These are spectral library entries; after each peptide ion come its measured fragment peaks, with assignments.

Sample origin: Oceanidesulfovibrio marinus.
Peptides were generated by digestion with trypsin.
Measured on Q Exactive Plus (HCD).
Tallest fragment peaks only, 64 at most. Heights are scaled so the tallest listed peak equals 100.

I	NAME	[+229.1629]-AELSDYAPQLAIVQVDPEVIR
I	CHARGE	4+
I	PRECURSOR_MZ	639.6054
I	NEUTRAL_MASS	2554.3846
m/z, rel_int, annotation
101.071, 16.3, Q immonium
110.071, 20.6, 
115.087, 9.7, 
120.081, 27.5, 
136.075, 100.0, Y immonium
175.119, 17.7, y1
183.149, 13.4, 
200.092, 10.4, 
211.144, 14.2, 
220.048, 13.0, 
226.118, 51.1, 
228.134, 12.5, 
229.155, 8.2, 
230.170, 17.8, cleaved tag
242.149, 19.1, 
244.092, 7.4, 
248.180, 22.3, 
297.694, 28.8, 
307.186, 24.8, y5^2
313.174, 19.4, 
315.212, 7.6, 
326.170, 18.3, internal-PEV
339.202, 24.8, internal-PQL
343.253, 14.4, 
346.220, 18.4, 
357.176, 18.5, 
375.234, 10.2, 
376.275, 63.5, 
381.739, 9.3, 
410.239, 28.5, internal-APQL
430.250, 12.9, b2
472.762, 11.5, 
480.244, 7.7, 
489.359, 39.0, 
497.327, 29.2, 
523.320, 17.3, internal-PQLAI
526.250, 14.5, 
529.353, 10.9, 
537.313, 8.1, 
543.332, 10.1, b3
556.261, 11.5, 
587.314, 31.5, 
613.366, 96.6, y5
622.395, 8.7, internal-PQLAIV
627.298, 17.3, 
629.415, 9.1, 
634.318, 8.7, 
636.427, 27.9, 
707.464, 15.0, 
728.392, 18.2, y6
734.381, 23.2, 
745.392, 74.4, b5
762.470, 17.4, 
782.945, 9.4, 
822.492, 29.1, 
827.460, 15.2, y7
839.490, 10.8, 
901.481, 10.6, 
908.454, 19.4, b6
944.519, 36.8, 
955.521, 11.6, y8
976.566, 17.4, 
979.492, 33.7, b7
1054.585, 10.7, y9
Probability: 99%

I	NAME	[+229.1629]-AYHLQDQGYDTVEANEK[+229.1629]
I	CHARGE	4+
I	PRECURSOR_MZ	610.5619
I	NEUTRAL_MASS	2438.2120
m/z, rel_int, annotation
102.055, 5.1, E immonium
136.076, 5.9, Y immonium
149.045, 2.7, 
155.081, 1.5, 
167.055, 4.9, 
173.092, 1.5, 
173.128, 1.4, 
183.076, 2.4, 
186.087, 2.1, 
199.071, 2.5, 
201.123, 1.6, 
217.082, 1.4, 
221.084, 8.2, 
229.118, 2.0, 
230.113, 1.8, 
230.170, 6.6, cleaved tag
239.095, 20.5, 
244.093, 2.1, 
281.051, 2.5, 
285.009, 6.1, 
297.119, 1.3, 
299.061, 17.2, 
310.184, 1.5, y3^2
313.243, 1.8, 
355.069, 100.0, 
371.101, 2.6, 
373.080, 6.6, 
376.275, 18.7, y1
415.036, 7.1, 
418.995, 4.8, 
421.740, 2.6, b5^2
479.253, 4.1, b6^2
487.307, 2.3, y2-H2O
489.055, 2.7, 
491.302, 1.6, 
505.317, 8.6, y2
507.911, 2.6, 
525.598, 2.3, 
529.284, 1.3, 
543.282, 6.3, b7^2
562.339, 1.6, 
563.282, 1.5, b8-NH3^2
571.793, 14.5, b8^2
590.371, 1.7, 
601.329, 4.0, b3
602.332, 4.2, y3-NH3
619.360, 10.5, y3
630.328, 1.8, 
639.327, 5.1, 
653.325, 6.0, b9^2
673.372, 3.5, y4-NH3
690.398, 6.2, y4
702.324, 1.8, b10-NH3^2
710.838, 15.2, b10^2
714.413, 2.6, b4
739.359, 2.4, 
752.356, 14.7, b11-H2O^2
761.362, 6.0, b11^2
784.404, 1.3, 
801.892, 1.4, b12-H2O^2
802.412, 3.8, y5-NH3
819.440, 4.5, y5
842.471, 1.9, b5
957.498, 2.1, b6
Probability: 99%